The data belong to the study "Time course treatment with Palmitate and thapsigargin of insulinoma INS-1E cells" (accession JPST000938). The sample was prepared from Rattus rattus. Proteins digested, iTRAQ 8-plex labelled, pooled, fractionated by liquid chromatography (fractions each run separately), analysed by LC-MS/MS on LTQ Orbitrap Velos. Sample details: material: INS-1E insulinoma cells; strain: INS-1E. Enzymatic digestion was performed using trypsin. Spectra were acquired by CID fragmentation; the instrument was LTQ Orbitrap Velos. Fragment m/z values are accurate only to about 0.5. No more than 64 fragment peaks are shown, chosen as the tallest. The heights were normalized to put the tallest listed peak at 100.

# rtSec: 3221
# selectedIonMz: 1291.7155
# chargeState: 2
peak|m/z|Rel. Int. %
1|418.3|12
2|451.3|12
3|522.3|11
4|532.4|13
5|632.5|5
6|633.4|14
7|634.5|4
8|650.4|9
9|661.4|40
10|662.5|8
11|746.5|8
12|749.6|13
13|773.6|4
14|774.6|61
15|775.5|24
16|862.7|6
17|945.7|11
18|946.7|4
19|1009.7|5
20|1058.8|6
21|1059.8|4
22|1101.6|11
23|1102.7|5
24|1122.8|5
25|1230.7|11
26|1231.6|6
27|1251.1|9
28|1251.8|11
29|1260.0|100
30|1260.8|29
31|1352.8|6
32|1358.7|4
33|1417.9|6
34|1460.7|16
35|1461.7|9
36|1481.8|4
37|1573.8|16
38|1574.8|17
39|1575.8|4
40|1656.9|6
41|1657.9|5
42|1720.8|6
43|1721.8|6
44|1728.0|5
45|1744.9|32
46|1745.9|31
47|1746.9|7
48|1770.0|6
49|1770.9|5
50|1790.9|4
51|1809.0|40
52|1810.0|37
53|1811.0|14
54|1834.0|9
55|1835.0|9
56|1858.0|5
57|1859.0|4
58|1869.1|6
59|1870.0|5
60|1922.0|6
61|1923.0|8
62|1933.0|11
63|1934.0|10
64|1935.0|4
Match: (+304.21)-INELPTEETEIM(+15.99)IVQAK(+304.21), high
Modifications: an iTRAQ 8-plex tag on the N-terminus, oxidation on M12 and an iTRAQ 8-plex tag on K17 | Molecular formula: C99[13C]14H192N26[15N]2O37S | Mass error: +1.2 ppm | Bonds covered: 14 of 16 | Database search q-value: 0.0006 | Neutral mass: 2581.416 Da
Peaks accounted for: {"418.3": "b1+", "451.3": "y1+", "522.3": "y2+", "532.4": "b2+", "632.5": "y3-H2O+", "633.4": "a3+ or y3-NH3+", "650.4": "y3+", "661.4": "b3+", "662.5": "b3+ isotope", "746.5": "a4+", "749.6": "y4+", "774.6": "b4+", "775.5": "b4+ isotope", "862.7": "y5+", "1009.7": "y6+", "1101.6": "b7+", "1102.7": "b7+ isotope", "1122.8": "y7+", "1230.7": "b8+", "1231.6": "b8+ isotope", "1251.8": "y8+", "1352.8": "y9+", "1460.7": "b10+", "1461.7": "b10+ isotope", "1481.8": "y10+", "1573.8": "b11+", "1574.8": "b11+ isotope", "1720.8": "b12+", "1721.8": "b12+ isotope", "1790.9": "y13-H2O+", "1809.0": "y13+", "1810.0": "y13+ isotope", "1834.0": "b13+", "1835.0": "b13+ isotope", "1922.0": "y14+", "1923.0": "y14+ isotope", "1933.0": "b14+", "1934.0": "b14+ isotope"}